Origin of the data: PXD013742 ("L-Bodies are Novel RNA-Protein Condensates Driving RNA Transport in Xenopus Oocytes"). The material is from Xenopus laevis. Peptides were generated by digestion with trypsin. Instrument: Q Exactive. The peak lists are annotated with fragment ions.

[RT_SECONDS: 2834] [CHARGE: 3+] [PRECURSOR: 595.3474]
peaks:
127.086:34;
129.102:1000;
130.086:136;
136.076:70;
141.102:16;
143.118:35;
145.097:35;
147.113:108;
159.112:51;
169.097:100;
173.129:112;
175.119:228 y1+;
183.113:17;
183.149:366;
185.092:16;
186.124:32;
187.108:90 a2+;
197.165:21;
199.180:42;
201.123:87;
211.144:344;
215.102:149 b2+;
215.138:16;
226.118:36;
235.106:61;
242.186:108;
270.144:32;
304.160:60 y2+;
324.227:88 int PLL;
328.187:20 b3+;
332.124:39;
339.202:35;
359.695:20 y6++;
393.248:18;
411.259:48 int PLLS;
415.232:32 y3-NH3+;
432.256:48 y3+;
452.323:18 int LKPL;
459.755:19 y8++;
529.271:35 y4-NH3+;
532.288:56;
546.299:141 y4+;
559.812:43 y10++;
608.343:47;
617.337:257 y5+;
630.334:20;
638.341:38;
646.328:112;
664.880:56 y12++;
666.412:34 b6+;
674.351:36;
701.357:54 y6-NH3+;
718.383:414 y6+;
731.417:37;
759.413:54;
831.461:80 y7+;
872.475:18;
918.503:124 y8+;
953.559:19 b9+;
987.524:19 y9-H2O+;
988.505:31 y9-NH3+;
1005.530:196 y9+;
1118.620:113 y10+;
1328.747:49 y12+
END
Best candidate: VDLKPLLSSLTANKER
ID confidence: 0.99
Mods: none
Molecular formula: C78H138N22O25
Error: +0.0 ppm
Bond coverage: 13 of 15
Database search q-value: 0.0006
Neutral mass: 1783.020 Da
Order not shown by the fragments: V1-D2, P5-L6